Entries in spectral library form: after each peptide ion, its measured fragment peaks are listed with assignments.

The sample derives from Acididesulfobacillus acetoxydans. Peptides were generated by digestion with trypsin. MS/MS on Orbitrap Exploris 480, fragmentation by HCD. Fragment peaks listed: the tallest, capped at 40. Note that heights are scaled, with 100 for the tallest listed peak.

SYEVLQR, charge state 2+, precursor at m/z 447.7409
101.071 7 imm Q
102.056 3 imm E
110.072 10
120.082 7
129.103 12
130.066 4
136.076 32 imm Y
147.114 4
159.093 4
175.120 15 y1
178.088 4
201.125 4
223.109 100 a2
235.120 3
244.167 5
251.104 17 b2
283.146 3
286.153 5 y2-NH3
303.178 8 y2
377.197 4
380.148 5 b3
386.230 7
416.264 21 y3
435.762 10
442.252 13
488.295 4
492.307 4
515.334 34 y4
535.821 3
564.331 6
584.346 5
589.877 11
599.324 6
607.847 5
626.365 10 y5-H2O
627.360 5
644.236 3
644.376 87 y5
652.448 10
653.375 4
Conf.: 99%

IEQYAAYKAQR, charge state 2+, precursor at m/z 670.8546
106.767 13
113.375 13
127.983 14
129.103 39
154.904 14
175.120 23 y1
243.134 21 b2
371.194 15 b3
540.785 20
541.279 25 y9-NH3(2+)
549.786 17 y9(2+)
584.316 29
595.643 16
614.310 24 y10(2+)
643.357 100
653.351 31
662.385 26
662.885 37
736.415 25 y6
807.454 42 y7
970.517 33 y8
996.428 17
1015.579 19
1098.582 19 y9
1179.177 16
Conf.: 99%

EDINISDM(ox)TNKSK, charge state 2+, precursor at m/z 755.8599
129.103 16 y1-H2O
200.142 15 internal-IN-CO
228.137 27 internal-IN
245.079 51 b2
312.158 22
339.204 17
340.152 16 b3-H2O
358.164 15 b3
409.179 17
418.269 26
454.196 20 b4-H2O
472.209 34 b4
545.287 13
561.331 11
567.281 16 b5-H2O
577.784 13
585.294 20 b5
610.360 37
633.825 27 y11(2+)
660.372 11 y6-CH4SO
706.354 12 y6-H2O
714.859 18
719.351 13
723.860 33 precursor-CH4SO(2+)
724.369 33 y6
737.361 37
738.347 18
739.628 11
746.855 30 precursor-H2O(2+)
839.389 18 y7
862.433 39 y8-CH4SO
908.410 11 y8-H2O
926.428 100 y8
975.506 19
1039.514 38 y9
1089.569 18
1136.530 10 y10-NH3
1153.559 34 y10
1154.548 11
1203.644 11
Conf.: 99%